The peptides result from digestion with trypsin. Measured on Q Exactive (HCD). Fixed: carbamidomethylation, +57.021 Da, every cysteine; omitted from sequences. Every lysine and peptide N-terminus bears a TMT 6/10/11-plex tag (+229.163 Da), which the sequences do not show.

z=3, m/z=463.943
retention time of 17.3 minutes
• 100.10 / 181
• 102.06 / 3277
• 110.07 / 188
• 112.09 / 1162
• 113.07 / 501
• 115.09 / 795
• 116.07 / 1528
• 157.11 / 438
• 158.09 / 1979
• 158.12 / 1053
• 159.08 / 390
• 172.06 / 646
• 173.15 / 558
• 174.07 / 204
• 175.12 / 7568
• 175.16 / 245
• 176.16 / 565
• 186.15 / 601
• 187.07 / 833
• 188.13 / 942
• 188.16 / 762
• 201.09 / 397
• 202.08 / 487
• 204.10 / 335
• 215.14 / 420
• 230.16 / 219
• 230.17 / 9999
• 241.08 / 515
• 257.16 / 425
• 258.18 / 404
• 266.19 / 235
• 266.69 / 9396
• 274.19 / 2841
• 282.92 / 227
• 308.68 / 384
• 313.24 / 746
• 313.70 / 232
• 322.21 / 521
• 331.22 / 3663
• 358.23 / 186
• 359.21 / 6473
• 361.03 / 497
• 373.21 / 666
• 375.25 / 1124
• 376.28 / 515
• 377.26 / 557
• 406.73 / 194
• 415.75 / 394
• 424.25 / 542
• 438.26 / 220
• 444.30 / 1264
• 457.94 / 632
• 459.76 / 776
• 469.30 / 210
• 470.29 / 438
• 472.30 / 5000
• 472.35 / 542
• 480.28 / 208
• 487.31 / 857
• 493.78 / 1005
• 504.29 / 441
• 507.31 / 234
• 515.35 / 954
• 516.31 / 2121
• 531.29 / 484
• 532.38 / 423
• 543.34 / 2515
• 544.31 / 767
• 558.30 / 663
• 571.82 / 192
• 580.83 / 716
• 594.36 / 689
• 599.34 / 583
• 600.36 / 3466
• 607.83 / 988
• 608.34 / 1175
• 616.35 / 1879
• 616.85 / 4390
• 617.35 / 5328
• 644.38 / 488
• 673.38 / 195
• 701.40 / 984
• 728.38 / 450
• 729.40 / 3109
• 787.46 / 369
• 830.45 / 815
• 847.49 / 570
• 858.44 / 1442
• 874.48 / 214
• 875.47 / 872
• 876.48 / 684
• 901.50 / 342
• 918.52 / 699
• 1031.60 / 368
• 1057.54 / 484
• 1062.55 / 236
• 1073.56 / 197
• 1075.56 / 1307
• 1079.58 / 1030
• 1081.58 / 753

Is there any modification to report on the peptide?
No modifications to list.

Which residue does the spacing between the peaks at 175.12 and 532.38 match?
The difference is 357.26, which corresponds to lysine (K) with a TMT 6/10/11-plex tag, residue mass 357.26.

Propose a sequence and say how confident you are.
EIAGEEKR
Certainty: 99%
Could also be: nothing close

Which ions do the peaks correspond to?
- y1, 175.12
- y2, 532.38
- y2^2+, 266.69
- y3^2+, 331.22
- y5, 847.49
- y5^2+, 424.25
- y6, 918.52
- y6^2+, 459.76
- y7, 1031.60
- y7^2+, 516.31
- b1, 359.21
- b2, 472.30
- b3, 543.34
- b4, 600.36
- b5, 729.40
- b6, 858.44
- y1-18, 157.11
- y1-17, 158.09
- y2-17, 515.35
- y2-17^2+, 258.18
- y3-18^2+, 322.21
- y5-17, 830.45
- y6-17, 901.50
- y7-18^2+, 507.31
- a2, 444.30
- a5, 701.40
- precursor-18^3+, 457.94
- int. GE-28, 159.08
- int. GE, 187.07
- int. EK-18, 469.30
- int. EK, 487.31
- int. EEK, 616.35
- int. GEEK, 673.38
- immonium E, 102.06
- immonium R-17, 112.09
- intact tag, 230.17

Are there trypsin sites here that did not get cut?
1, C-terminal to K7.